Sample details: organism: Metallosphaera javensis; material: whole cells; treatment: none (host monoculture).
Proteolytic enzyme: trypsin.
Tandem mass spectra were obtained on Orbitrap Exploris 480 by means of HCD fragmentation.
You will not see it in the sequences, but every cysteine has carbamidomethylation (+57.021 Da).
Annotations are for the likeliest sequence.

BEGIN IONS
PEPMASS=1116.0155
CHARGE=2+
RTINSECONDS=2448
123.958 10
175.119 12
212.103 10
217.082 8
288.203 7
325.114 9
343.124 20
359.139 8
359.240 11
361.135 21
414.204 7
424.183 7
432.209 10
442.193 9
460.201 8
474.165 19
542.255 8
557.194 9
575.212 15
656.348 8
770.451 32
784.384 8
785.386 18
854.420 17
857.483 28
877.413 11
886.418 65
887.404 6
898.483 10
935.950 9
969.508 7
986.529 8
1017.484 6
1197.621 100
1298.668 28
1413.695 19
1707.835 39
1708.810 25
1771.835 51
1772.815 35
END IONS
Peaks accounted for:
ion	m/z
y_11	1197.621
y_16++	886.418
y_16	1771.835
y_16-CH4SO	1707.835
y_7	770.451
y_12	1298.668
y_8	857.483
b_4	361.135
b_4-H2O	343.124
int(PNM(+15.99)D)	474.165
y_13	1413.695
y_16-CH4SO++	854.420
int(PNM(+15.99)DT)	575.212
y_1	175.119
y_3	359.240
y_16-H2O++	877.413
int(PN)	212.103
a_5	432.209
b_5-H2O	442.193
y_17++	935.950
int(PNM(+15.99))	359.139
y_9	986.529
b_5	460.201
int(SE)	217.082
y_9-NH3	969.508
y_2	288.203
Proposed peptide: GSSEVPNM(+15.99)DTPNESPNSLALR
How sure: 0.99
Modified residues: oxidation on M8
Chemical formula: C90H147N27O37S
Monoisotopic mass: 2230.0172 Da
Mass error: -0.3 ppm
Explained intensity: 78%
Bond coverage: 11 of 20
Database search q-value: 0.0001
Neutral mass: 2230.016 Da